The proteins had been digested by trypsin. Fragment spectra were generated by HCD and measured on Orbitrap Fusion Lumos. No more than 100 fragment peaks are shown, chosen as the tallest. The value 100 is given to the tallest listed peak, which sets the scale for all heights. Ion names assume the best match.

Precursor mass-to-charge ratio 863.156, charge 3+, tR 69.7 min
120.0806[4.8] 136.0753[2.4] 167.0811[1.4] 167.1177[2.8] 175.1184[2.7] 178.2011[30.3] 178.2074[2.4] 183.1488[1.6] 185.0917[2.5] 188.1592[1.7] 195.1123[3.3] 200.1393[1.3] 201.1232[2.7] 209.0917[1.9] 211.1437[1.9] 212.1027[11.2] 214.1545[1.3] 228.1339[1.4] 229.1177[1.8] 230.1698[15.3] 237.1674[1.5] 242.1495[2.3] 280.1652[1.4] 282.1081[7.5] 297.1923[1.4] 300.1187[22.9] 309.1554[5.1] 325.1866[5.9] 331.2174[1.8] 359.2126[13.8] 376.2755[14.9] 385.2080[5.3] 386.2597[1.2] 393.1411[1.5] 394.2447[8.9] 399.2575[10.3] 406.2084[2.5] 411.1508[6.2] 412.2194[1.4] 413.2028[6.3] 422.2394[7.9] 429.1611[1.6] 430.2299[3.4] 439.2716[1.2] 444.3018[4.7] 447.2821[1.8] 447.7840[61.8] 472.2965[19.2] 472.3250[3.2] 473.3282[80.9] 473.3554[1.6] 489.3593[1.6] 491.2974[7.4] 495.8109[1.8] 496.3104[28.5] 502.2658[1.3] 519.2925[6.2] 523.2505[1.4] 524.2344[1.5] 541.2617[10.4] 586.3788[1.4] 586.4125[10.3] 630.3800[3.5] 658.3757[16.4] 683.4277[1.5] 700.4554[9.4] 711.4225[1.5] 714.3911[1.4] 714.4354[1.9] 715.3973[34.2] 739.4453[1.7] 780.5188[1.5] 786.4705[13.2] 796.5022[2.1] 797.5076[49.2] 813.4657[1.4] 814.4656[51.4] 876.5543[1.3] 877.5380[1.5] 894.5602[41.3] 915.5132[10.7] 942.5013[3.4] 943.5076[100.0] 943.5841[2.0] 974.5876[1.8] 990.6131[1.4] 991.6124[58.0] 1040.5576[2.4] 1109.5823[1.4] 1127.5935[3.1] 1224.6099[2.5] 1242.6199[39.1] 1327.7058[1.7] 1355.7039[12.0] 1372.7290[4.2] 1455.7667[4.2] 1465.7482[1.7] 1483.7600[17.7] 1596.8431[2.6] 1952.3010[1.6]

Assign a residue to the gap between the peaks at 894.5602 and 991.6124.
Gap 97.0522: proline (P), residue mass 97.0528.

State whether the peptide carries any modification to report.
Yes. Present: a TMT 6/10/11-plex tag on the N-terminus and a TMT 6/10/11-plex tag on K19.

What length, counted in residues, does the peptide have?
The peptide has 19 residues.

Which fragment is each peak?
376.2755  y1
473.3282  y2
237.1674  y2 2+
586.4125  y3
700.4554  y4
797.5076  y5
399.2575  y5 2+
894.5602  y6
447.7840  y6 2+
991.6124  y7
496.3104  y7 2+
359.2126  b1
472.2965  b2
658.3757  b3
715.3973  b4
814.4656  b5
943.5076  b6
1040.5576  b7
1127.5935  b8
1242.6199  b9
1355.7039  b10
1483.7600  b11
1596.8431  b12
683.4277  y4-NH3
877.5380  y6-NH3
439.2716  y6-NH3 2+
974.5876  y7-NH3
1109.5823  b8-H2O
1224.6099  b9-H2O
1465.7482  b11-H2O
331.2174  a1
444.3018  a2
630.3800  a3
786.4705  a5
915.5132  a6
1327.7058  a10
1455.7667  a11
167.0811  int. PS-H2O
167.1177  int. PP-CO
183.1488  int. IP-CO
185.0917  int. PS
195.1123  int. PP
200.1393  int. NL-CO
201.1232  int. VE-CO
211.1437  int. IP
212.1027  int. PN
214.1545  int. LQ-CO
228.1339  int. NL
229.1177  int. VE
242.1495  int. LQ
282.1081  int. PSD-H2O
300.1187  int. PSD
309.1554  int. PPN
325.1866  int. PNL
406.2084  int. PPPN
413.2028  int. VEPS
422.2394  int. PPNL
429.1611  int. EPSD
519.2925  int. PPPNL
541.2617  int. PSDLQ
230.1698  whole tag

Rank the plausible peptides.
1. [+229.1629]-EIWGVEPSDLQIPPPNLPK[+229.1629] [firm]

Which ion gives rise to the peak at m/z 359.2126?
Peak at m/z 359.2126, assigned b1: the first residue (E), charge 1+.

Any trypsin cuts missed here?
No missed cleavages.

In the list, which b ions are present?
b1, b2, b3, b4, b5, b6, b7, b8, b9, b10, b11 and b12.